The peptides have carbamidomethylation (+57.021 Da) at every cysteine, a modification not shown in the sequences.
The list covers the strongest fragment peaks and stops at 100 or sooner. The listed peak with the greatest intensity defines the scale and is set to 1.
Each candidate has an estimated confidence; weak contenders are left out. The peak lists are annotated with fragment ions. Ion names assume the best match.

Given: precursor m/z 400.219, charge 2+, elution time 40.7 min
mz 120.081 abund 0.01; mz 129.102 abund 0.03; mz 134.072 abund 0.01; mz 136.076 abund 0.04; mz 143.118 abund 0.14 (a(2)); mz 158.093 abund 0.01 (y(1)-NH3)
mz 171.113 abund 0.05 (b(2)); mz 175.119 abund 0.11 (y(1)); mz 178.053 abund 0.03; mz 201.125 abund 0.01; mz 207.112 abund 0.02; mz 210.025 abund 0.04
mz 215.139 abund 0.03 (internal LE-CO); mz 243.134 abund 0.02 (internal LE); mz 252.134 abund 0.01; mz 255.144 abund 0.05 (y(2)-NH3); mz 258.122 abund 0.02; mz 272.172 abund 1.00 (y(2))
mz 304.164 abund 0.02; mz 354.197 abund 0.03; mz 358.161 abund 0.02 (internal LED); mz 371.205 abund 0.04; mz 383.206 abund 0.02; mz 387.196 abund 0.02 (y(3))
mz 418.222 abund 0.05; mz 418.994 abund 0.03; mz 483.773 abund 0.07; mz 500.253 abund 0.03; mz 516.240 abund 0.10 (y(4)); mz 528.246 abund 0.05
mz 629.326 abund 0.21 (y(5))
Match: GLLEDPR (prob. 99%)
Modified residues: none; Share of listed intensity explained: 76%; Backbone bonds with an ion: 5 of 6; Protein: Long-chain-fatty-acid--CoA ligase (CHLRE_13g566650v5, A0A2K3CZB0); Protein's organism: Chlamydomonas reinhardtii

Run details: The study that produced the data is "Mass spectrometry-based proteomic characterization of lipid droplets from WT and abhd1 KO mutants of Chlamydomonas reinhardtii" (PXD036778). In terms of species, the sample is from Chlamydomonas reinhardtii. Sample conditions: material: isolated lipid droplets; treatment: nitrogen starvation; genotype: wild type. For digestion, trypsin was used. What were the spectra measured on? Q Exactive HF.